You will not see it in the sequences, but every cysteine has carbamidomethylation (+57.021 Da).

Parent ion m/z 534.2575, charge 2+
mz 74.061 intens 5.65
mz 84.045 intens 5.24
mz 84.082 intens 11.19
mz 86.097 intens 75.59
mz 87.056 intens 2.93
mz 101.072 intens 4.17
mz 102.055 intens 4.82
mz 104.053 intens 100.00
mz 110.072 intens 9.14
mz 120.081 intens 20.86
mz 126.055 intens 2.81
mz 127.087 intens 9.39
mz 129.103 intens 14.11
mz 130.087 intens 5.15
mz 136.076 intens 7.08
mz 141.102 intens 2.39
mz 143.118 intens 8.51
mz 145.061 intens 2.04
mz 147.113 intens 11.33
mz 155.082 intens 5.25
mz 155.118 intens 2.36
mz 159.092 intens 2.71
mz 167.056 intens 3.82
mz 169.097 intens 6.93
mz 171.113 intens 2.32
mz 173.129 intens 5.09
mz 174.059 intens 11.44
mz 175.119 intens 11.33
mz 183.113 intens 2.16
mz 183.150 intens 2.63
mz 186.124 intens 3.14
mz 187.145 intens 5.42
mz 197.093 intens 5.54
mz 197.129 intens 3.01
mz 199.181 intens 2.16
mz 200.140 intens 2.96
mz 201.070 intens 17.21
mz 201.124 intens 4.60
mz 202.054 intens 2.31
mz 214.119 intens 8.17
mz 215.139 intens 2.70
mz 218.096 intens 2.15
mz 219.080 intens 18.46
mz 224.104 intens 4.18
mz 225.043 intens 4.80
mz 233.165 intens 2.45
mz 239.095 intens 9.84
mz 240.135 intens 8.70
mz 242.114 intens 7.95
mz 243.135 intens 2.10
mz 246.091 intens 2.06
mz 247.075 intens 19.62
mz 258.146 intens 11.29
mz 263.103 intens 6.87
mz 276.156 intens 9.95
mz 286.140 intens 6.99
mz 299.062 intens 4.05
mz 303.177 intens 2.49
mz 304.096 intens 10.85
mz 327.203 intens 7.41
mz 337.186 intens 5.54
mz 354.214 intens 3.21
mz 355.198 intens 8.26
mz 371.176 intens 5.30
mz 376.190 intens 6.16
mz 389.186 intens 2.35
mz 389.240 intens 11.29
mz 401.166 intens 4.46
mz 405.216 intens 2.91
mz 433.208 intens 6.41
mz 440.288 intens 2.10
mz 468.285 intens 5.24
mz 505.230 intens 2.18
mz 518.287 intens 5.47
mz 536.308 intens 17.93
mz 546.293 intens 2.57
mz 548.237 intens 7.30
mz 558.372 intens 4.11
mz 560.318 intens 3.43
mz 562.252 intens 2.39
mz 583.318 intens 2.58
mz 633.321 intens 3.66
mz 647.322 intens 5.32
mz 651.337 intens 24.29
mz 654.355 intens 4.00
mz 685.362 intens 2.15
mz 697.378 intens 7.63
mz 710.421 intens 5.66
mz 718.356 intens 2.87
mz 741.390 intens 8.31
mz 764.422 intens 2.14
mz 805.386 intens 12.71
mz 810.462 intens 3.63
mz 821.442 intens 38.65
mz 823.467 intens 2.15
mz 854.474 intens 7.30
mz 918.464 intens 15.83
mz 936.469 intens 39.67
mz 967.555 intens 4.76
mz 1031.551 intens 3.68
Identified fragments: 84.045 (immonium E-H2O), 84.082 (immonium K-NH3), 86.097 (immonium L/I), 102.055 (immonium E), 104.053 (immonium M), 120.081 (immonium F), 129.103 (y1-H2O), 130.087 (y1-NH3), 143.118 (internal-GI-CO), 147.113 (y1), 171.113 (internal-GI), 215.139 (internal-LE-CO), 219.080 (a2), 243.135 (internal-LE), 247.075 (b2), 258.146 (y2-H2O), 263.103 (internal-DF), 276.156 (y2), 286.140 (internal-DGI), 304.096 (b3), 376.190 (internal-IDF), 389.240 (y3), 401.166 (internal-DGID), 433.208 (internal-GIDF), 505.230 (internal-DFLE), 536.308 (y4), 633.321 (y5-H2O), 651.337 (y5), 764.422 (y6), 821.442 (y7), 918.464 (y8-H2O), 936.469 (y8)
Best hit: MDGIDFLEK
Conf.: 99%
Not ruled out: nothing close
Modified residues: none
Elemental formula: C47H74N10O16S
Calculated monoisotopic mass: 1066.5005 Da
Bond coverage: 8 of 8
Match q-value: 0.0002
Observed mass: 1066.500 Da
Order taken from the database: none

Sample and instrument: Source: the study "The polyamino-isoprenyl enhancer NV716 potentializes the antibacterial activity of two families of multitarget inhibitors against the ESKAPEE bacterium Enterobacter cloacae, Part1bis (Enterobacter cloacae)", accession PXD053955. The sample is from Enterobacter cloacae. Sample conditions: strain: ATCC 23355; material: cell lysate; extract: streptavidin enrichment of click-labelled proteins. The protein sample was treated with trypsin for digestion. Instrument | Q Exactive Plus. These are deconvoluted peaks, so an ion of higher charge, the precursor included, can appear at its 1+ m/z.